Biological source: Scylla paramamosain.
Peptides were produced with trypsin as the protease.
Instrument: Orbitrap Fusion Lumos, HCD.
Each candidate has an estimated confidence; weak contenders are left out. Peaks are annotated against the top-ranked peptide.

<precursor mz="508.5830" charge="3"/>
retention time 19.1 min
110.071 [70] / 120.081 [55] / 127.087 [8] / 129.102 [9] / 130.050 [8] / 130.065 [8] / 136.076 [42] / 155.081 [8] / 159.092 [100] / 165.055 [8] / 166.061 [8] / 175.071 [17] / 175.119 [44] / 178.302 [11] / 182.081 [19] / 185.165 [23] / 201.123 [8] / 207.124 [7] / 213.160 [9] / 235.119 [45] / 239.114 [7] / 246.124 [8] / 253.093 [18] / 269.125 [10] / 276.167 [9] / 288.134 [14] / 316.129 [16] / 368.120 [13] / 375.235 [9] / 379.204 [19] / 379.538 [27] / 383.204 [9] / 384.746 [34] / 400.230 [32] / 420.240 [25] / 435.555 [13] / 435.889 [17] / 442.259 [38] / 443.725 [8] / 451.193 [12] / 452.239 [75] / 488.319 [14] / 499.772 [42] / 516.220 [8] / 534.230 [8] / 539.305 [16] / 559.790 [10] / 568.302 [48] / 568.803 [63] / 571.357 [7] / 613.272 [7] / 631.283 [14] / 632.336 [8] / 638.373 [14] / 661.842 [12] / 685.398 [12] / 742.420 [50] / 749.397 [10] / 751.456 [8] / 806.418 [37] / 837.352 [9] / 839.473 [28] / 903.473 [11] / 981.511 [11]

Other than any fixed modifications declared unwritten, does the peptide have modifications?
The answer is no.

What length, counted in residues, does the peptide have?
A total of 12 residues.

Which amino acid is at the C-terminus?
Arginine, written R.

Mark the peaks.
175.119,y1+
400.230,y3+
384.746,y6++
442.259,y7++
499.772,y8++
568.302,y9++
379.204,y9+++
383.204,y3-NH3+
539.305,y4-NH3+
638.373,y5-NH3+
751.456,y6-NH3+
981.511,y8-NH3+
559.790,y9-NH3++
175.071,a2+
368.120,int HDD
110.071,Imm-H
159.092,Imm-W
568.803,y9++ iso1

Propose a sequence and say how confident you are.
DSWHDDLVRPQR
Probability: 99%
Alternative assignments: none